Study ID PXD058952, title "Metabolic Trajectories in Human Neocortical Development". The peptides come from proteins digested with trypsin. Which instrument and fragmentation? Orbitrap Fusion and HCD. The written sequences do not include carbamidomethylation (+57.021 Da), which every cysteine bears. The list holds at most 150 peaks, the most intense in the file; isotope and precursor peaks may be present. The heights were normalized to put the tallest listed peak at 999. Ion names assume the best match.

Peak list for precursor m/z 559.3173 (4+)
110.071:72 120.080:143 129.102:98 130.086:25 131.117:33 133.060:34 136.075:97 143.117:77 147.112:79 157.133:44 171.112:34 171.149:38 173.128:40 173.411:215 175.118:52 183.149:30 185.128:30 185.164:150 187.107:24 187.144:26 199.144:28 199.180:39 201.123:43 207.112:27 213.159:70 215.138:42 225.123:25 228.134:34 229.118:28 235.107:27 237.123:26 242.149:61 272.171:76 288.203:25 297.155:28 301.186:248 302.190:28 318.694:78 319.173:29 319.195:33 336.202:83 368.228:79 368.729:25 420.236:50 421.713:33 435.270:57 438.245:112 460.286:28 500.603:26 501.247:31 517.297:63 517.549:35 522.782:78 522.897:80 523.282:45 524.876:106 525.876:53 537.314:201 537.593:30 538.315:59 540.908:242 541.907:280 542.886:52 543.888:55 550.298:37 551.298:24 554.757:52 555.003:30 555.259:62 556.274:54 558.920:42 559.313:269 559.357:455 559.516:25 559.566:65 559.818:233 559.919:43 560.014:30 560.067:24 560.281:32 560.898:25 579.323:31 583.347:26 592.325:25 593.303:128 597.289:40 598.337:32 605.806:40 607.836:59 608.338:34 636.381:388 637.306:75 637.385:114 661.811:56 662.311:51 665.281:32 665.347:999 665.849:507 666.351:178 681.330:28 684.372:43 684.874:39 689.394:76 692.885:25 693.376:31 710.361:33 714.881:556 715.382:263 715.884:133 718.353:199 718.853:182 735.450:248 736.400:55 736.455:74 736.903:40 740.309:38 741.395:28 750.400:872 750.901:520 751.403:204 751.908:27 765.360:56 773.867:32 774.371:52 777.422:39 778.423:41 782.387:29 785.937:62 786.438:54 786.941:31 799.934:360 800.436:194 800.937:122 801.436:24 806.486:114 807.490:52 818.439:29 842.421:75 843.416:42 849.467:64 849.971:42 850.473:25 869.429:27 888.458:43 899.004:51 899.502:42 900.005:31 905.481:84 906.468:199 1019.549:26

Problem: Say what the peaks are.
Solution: 147.112 -> y1 +K | 301.186 -> y3 +PG | 438.245 -> y4 +H | 537.314 -> y5 +V | 636.381 -> y6 +V | 318.694 -> y6 2+ | 735.450 -> y7 +V | 368.228 -> y7 2+ | 806.486 -> y8 +A | 522.782 -> b9 2+ | 579.323 -> b10 2+ +L | 607.836 -> b11 2+ +G | 665.347 -> b12 2+ +D | 714.881 -> b13 2+ +V | 750.400 -> b14 2+ +A | 500.603 -> b14 3+ | 799.934 -> b15 2+ +V | 849.467 -> b16 2+ +V | 899.004 -> b17 2+ +V | 129.102 -> y1-H2O | 130.086 -> y1-NH3 | 187.107 -> y2-NH3 | 420.236 -> y4-H2O | 120.080 -> b2-NH3 2+ | 741.395 -> b14-H2O 2+ | 559.313 -> parent 4+ | 143.117 -> int LG-CO | 171.112 -> int LG | 171.149 -> int VV-CO | 199.144 -> int VV | 336.202 -> int VVH | 435.270 -> int VVVH | 110.071 -> immonium H | 136.075 -> immonium Y | 302.190 -> y3 isotope | 319.195 -> y6 2+ isotope | 368.729 -> y7 2+ isotope | 523.282 -> b9 2+ isotope | 538.315 -> y5 isotope | 559.566 -> parent 4+ isotope | 608.338 -> b11 2+ isotope | 637.385 -> y6 isotope | 665.849 -> b12 2+ isotope | 666.351 -> b12 2+ 2nd isotope | 715.382 -> b13 2+ isotope | 715.884 -> b13 2+ 2nd isotope | 736.455 -> y7 isotope | 750.901 -> b14 2+ isotope | 751.403 -> b14 2+ 2nd isotope | 751.908 -> b14 2+ 3rd isotope | 800.436 -> b15 2+ isotope | 800.937 -> b15 2+ 2nd isotope | 801.436 -> b15 2+ 3rd isotope | 807.490 -> y8 isotope | 849.971 -> b16 2+ isotope | 850.473 -> b16 2+ 2nd isotope | 899.502 -> b17 2+ isotope | 900.005 -> b17 2+ 2nd isotope

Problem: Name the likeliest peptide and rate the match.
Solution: VRGVDRTPYLGDVAVVVHPGK (confident, 99%)

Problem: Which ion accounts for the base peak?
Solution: m/z 665.347 is assigned as b12 2+, that is, the first 12 residues (VRGVDRTPYLGD), charge 2+.

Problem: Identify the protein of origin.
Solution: Dihydropyrimidinase-related protein 5 (DPYSL5, Q9BPU6), residues 484 to 504.

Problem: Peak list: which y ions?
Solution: y1, y3, y4, y5, y6, y7 and y8.